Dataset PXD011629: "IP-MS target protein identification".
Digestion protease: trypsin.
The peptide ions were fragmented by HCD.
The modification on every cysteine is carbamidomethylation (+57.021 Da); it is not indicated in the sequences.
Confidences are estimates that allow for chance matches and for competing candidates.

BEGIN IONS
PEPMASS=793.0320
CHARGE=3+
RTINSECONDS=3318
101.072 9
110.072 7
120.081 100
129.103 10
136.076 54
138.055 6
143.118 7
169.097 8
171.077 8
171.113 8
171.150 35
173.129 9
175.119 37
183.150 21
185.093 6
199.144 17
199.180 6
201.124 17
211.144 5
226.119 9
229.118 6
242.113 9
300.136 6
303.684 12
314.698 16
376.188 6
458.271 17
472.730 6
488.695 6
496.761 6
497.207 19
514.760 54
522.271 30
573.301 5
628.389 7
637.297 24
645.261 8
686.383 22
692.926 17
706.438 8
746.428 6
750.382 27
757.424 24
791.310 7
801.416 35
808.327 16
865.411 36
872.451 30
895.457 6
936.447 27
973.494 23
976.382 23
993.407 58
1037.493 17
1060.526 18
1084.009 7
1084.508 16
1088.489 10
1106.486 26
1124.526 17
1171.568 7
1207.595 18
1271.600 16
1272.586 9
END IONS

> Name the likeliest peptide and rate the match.
QDHTYYQGLFSTADLDSM[Oxidation]LR
Conf.: 99%

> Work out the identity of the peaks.
175.119 [y1]; 522.271 [y4]; 637.297 [y5]; 750.382 [y6]; 865.411 [y7]; 936.447 [y8]; 1037.493 [y9]; 1124.526 [y10]; 1271.600 [y11]; 645.261 [b5]; 808.327 [b6]; 993.407 [b8]; 497.207 [b8 2+]; 1106.486 [b9]; 458.271 [y4-CH4SO]; 573.301 [y5-CH4SO]; 686.383 [y6-CH4SO]; 801.416 [y7-CH4SO]; 872.451 [y8-CH4SO]; 973.494 [y9-CH4SO]; 1060.526 [y10-CH4SO]; 1207.595 [y11-CH4SO]; 976.382 [b8-NH3]; 488.695 [b8-NH3 2+]; 1088.489 [b9-H2O]; 101.072 [a1]; 143.118 [internal GL-CO]; 171.113 [internal GL]; 201.124 [internal DL-CO]; 229.118 [internal DL]; 110.072 [imm H]; 120.081 [imm F]; 136.076 [imm Y]

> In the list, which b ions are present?
b5, b6, b8 and b9.

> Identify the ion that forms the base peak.
m/z 120.081 is identified as imm F, representing the immonium ion of phenylalanine.